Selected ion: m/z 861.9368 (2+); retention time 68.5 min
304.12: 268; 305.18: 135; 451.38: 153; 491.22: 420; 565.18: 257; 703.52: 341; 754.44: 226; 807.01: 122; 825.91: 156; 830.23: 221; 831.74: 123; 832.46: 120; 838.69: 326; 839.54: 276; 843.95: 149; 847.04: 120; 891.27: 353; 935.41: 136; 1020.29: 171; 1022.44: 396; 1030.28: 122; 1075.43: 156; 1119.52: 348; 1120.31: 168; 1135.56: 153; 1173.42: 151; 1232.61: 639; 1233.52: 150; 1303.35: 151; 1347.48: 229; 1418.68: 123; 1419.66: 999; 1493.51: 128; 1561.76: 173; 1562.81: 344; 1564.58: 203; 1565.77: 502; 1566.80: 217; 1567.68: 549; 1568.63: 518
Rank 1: (+304.21)-ADIVENQVMDT(+27.99)R (fairly confident, 90%)
Modifications: a TMTpro tag on the N-terminus and formylation on T11; Bonds covered: 7 of 11; Protein match: Glutathione S-transferase Mu 1 (Gstm1, P10649); Organism: Mus musculus; Measured neutral mass: 1721.859 Da
Peak annotations:
- 304.12: y(2)
- 891.27: y(7)
- 1020.29: y(8)
- 1119.52: y(9)
- 1232.61: y(10)
- 1347.48: y(11)
- 491.22: b(2)
- 703.52: b(4)
- 832.46: b(5)
- 1173.42: b(8)
- 1419.66: b(10)
- 1233.52: y(10) iso1

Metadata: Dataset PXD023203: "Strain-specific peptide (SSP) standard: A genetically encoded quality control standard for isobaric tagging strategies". This sample is of Mus musculus origin. Sample conditions: material: liver; mixed channels: liver from 8 mouse strains (129S1/SvImJ, A/J, C57BL/6J, CAST/EiJ, NOD/ShiLtJ, NZO/HlLtJ, PWK/PhJ, WSB/EiJ). Proteolysis: trypsin. Spectra were acquired by CID fragmentation; the instrument was Orbitrap Eclipse. Fragment masses are of low resolution, good to about 0.5 m/z.